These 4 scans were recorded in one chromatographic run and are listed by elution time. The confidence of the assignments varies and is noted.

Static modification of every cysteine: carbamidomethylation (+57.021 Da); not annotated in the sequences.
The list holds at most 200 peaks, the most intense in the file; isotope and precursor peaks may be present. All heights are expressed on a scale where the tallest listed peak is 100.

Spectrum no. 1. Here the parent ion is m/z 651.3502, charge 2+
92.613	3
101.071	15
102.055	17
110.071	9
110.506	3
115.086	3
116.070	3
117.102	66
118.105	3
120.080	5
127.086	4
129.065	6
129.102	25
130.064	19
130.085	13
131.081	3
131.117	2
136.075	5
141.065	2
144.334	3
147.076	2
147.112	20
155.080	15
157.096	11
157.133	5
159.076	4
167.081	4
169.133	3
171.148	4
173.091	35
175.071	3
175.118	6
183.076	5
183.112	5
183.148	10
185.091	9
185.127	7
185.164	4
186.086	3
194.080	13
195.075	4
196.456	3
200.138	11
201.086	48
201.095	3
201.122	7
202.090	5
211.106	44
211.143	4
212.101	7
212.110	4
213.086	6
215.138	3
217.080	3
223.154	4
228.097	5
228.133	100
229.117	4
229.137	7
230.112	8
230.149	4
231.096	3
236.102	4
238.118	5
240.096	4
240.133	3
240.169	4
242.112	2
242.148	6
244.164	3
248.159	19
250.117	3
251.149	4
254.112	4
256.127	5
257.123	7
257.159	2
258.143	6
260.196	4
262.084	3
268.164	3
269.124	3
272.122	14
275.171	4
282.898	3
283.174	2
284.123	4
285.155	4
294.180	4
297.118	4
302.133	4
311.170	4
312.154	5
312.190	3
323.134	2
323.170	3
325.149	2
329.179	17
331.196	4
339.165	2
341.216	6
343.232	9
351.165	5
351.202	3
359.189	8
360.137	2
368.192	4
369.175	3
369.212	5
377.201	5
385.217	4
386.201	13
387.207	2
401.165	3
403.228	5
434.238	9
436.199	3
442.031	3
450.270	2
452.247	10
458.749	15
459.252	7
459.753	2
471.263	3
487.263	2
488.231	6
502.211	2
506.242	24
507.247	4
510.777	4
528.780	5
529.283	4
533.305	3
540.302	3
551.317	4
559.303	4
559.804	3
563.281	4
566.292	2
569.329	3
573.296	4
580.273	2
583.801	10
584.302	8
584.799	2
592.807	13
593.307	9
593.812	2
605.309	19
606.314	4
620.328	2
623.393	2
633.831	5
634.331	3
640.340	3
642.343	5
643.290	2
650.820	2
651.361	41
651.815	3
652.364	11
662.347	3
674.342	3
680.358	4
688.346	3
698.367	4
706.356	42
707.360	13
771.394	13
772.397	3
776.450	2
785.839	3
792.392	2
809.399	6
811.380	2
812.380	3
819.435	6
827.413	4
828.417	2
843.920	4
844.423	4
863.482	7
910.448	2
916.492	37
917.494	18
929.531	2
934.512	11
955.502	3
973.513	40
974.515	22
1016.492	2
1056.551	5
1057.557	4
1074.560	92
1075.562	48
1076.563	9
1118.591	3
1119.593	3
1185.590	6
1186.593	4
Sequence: none found

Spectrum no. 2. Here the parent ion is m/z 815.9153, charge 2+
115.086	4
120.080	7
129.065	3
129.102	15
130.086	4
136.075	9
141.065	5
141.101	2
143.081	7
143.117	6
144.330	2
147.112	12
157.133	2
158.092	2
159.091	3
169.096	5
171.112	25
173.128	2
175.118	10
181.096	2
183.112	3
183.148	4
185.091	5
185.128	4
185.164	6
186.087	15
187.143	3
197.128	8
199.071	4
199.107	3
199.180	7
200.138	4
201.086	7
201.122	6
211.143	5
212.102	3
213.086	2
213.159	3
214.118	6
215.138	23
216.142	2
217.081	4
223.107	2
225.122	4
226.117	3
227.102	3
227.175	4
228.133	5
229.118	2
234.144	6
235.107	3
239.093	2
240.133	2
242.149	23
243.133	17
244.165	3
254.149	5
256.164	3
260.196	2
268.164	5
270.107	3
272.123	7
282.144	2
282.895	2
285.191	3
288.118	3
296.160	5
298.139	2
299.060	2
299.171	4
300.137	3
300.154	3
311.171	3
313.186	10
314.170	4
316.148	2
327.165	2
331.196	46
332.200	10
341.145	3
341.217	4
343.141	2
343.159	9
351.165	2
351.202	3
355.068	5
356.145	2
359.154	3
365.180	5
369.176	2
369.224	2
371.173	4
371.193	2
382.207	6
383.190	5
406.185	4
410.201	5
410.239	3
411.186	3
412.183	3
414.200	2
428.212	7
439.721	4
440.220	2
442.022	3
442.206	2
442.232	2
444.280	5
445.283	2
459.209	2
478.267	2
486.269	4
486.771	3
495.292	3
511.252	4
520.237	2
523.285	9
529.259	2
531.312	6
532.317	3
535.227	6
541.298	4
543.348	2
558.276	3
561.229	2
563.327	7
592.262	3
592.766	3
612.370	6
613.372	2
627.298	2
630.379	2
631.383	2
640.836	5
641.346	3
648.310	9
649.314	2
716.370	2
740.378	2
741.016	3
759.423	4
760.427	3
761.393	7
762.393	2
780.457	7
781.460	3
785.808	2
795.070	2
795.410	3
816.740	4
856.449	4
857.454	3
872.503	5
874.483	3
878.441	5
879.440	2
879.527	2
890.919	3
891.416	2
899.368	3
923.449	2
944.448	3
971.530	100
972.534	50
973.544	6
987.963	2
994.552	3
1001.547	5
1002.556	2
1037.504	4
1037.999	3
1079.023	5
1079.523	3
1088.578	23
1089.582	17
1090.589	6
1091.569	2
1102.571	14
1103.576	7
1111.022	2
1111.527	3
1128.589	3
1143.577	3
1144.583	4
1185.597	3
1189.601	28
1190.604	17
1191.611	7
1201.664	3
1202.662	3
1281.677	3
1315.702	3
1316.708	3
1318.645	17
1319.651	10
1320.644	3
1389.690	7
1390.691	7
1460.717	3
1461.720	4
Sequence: no confident match
Several fragments fit a peptide of similar m/z: ELANISEIEVSIPSK, charge 2, m/z 814.94; its peaks: y1 (147.112); y2 (234.144); b2 (243.133); b3 (314.170); y3 (331.196); b4 (428.212); y4 (444.280); y5 (531.312); b5 (541.298); y6 (630.379); y7 (759.423); y8 (872.503); y9 (1001.547); y10 (1088.578); b11 (1185.597); y11 (1201.664); y12 (1315.702)

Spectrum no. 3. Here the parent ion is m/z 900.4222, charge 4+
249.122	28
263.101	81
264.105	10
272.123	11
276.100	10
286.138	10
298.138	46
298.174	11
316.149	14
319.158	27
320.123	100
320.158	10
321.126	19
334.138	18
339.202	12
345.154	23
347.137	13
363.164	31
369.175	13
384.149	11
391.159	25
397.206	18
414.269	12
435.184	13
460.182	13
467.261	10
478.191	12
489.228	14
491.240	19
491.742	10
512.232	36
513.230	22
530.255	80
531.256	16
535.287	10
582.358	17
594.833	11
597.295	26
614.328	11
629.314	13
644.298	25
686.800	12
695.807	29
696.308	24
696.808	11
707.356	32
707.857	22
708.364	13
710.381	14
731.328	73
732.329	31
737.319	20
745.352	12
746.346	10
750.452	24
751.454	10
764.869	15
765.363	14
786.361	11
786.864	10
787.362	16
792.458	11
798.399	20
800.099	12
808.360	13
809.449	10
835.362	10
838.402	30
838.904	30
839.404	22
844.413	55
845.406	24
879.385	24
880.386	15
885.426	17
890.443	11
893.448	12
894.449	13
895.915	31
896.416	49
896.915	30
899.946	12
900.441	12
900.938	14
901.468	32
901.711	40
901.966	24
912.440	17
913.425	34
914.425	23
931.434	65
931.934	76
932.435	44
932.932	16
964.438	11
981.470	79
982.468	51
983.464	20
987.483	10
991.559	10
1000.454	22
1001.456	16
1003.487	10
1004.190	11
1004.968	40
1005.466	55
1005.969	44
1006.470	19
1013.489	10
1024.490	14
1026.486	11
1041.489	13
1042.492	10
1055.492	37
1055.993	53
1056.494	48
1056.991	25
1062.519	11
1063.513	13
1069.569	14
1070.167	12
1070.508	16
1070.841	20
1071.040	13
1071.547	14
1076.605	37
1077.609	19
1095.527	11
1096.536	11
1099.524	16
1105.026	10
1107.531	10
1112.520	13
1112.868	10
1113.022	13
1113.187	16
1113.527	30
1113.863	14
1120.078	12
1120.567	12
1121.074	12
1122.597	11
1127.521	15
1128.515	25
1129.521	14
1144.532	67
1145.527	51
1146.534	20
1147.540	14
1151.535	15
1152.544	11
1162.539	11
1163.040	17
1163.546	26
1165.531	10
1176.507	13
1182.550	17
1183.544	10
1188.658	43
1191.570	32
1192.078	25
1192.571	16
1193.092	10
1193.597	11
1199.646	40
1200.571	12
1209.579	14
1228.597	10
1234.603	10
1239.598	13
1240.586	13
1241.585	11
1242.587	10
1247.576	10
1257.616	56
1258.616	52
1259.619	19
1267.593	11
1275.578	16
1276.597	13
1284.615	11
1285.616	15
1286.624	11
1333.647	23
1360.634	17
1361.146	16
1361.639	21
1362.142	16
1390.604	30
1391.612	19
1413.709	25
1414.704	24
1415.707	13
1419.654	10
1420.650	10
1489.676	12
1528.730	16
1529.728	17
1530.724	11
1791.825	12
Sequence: none found

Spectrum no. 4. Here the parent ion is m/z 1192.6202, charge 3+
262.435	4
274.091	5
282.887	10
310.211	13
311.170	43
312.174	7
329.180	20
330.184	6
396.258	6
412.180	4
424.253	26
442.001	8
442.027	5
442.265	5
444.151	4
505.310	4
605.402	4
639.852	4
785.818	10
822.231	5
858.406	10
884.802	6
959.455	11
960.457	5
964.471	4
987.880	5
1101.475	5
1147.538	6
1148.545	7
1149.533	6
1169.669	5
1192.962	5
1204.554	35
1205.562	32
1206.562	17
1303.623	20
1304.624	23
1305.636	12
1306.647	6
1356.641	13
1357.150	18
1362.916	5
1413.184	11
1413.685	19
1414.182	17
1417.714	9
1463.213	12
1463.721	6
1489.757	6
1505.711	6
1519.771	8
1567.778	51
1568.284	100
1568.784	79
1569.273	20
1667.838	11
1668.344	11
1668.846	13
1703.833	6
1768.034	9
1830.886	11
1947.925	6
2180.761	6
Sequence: unassigned

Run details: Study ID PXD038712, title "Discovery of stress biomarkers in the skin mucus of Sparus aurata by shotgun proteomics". The material is from Sparus aurata. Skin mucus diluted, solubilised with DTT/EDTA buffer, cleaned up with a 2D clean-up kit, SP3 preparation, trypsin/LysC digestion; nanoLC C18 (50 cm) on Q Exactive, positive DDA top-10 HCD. Sample conditions: material: skin mucus; treatment: hypoxia. Protein cleavage by trypsin. The instrument used was Q Exactive.